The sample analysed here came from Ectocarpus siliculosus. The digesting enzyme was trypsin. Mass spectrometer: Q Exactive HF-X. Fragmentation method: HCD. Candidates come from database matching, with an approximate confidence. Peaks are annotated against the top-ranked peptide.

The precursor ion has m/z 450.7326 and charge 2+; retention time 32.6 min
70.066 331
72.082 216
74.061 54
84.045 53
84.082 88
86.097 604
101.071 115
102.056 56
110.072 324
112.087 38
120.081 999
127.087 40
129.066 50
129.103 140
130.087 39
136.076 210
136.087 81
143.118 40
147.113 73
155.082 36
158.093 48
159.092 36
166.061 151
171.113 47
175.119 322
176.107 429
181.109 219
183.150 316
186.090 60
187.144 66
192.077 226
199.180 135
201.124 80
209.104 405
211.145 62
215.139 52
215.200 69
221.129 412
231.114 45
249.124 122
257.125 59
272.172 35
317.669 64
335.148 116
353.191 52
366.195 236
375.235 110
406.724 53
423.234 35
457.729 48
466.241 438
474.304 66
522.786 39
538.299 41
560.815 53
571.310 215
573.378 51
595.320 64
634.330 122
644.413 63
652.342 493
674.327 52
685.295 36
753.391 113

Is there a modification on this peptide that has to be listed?
The answer is no.

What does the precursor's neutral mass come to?
The calculation (m/z − 1.00728) × 2 returns 899.451 Da.

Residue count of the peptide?
It contains 8 residues.

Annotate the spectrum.
120.081: imm F
652.342: y6
221.129: a2
175.119: y1
72.082: imm V
136.076: imm Y
634.330: y6-H2O
249.124: b2
753.391: y7
375.235: y3
595.320: y5
317.669: y6-H2O²⁺
74.061: imm T
158.093: y1-NH3
231.114: b2-H2O
538.299: y4
112.087: imm R-NH3

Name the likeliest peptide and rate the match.
1. FTGGYTVR - 0.99

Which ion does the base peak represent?
The m/z 120.081 peak is imm F, meaning the immonium ion of phenylalanine.

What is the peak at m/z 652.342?
Ion y6 is the peak at m/z 652.342: the last 6 residues (GGYTVR), charge 1+.

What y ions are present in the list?
y1, y3, y4, y5, y6 and y7.

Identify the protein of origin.
Protein kinase domain-containing protein (Esi_0133_0031, D7FJD6), residues 239 to 246.